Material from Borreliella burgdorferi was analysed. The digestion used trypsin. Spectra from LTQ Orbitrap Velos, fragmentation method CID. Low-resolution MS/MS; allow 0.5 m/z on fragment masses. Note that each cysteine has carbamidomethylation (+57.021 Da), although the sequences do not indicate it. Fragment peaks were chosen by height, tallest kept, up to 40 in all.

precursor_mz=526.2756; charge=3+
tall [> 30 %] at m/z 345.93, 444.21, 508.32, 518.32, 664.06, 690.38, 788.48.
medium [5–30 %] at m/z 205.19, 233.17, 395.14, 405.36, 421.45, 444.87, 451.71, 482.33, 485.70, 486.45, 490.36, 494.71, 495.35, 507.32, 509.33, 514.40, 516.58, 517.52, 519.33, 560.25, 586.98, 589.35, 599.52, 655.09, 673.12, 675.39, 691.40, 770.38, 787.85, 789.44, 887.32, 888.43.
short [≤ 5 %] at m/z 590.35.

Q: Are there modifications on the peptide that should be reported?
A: None to report.

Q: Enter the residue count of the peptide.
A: It contains 14 residues.

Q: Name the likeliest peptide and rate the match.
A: TMEVVDLVTAIEEK (prob. 99%)

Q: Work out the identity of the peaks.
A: a2 205.19, b2 233.17, y6++ 345.93, y7++ or b7++ 395.14, y3 405.36, b8++ 444.21, y8++ 451.71, b9-H2O++ 485.70, b9++ 494.71, y4 518.32, y4 iso1 519.33, b5 560.25, b11++ 586.98, y5 589.35, y5 iso1 590.35, y11-H2O++ 599.52, y12-H2O++ 664.06, y12++ 673.12, b6 675.39, y6 690.38, y6 iso1 691.40, b7-H2O 770.38, b7 788.48

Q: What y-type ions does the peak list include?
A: y3, y4, y5, y6, y8 and y12.

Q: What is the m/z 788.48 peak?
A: Ion b7 is the peak at m/z 788.48: the first 7 residues (TMEVVDL), charge 1+.

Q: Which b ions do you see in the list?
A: b2, b5, b6, b7, b8, b9 and b11.